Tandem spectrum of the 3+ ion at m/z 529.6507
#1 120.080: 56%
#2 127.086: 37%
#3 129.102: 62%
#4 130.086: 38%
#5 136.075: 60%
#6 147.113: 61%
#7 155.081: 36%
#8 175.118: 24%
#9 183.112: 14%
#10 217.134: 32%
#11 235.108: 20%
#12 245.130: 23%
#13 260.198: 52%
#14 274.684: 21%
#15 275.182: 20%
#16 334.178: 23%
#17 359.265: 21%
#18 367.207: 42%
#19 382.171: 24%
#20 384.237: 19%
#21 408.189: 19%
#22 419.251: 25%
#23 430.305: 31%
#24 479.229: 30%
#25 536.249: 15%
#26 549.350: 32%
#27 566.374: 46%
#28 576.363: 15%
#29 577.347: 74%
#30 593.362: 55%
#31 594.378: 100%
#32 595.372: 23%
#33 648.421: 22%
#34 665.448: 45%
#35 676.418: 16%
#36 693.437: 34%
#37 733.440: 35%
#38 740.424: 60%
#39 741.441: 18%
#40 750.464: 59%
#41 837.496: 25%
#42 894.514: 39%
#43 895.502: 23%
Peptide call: QVRPIVGPFYAVLK
Confidence in the match: almost certain, 99%
Other candidates: none
Formula: C77H123N19O17 | Calculated mass: 1585.9344 Da | Share of listed intensity explained: 80% | Bonds covered: 10 of 13 | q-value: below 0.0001 | Species: Rattus norvegicus
Fragment ions:
120.080,F immonium
127.086,internal GP-CO
129.102,y1-H2O
130.086,y1-NH3
136.075,Y immonium
147.113,y1
155.081,internal GP
217.134,internal PF-CO
235.108,internal YA
245.130,internal PF
260.198,y2
334.178,internal YAV
359.265,y3
367.207,b3-NH3
384.237,b3
419.251,y7^2
430.305,y4
479.229,internal PFYA
576.363,b5-H2O
577.347,b5-NH3
593.362,y5
594.378,b5
665.448,a6
676.418,b6-NH3
693.437,b6
733.440,b7-NH3
740.424,y6
750.464,b7
837.496,y7
894.514,y8

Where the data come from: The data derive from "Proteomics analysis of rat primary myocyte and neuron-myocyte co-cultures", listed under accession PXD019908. Origin (species): Rattus norvegicus. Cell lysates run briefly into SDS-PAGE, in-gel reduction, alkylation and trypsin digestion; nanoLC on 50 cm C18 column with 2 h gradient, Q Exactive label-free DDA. The digest was prepared with trypsin. Instrument | Q Exactive.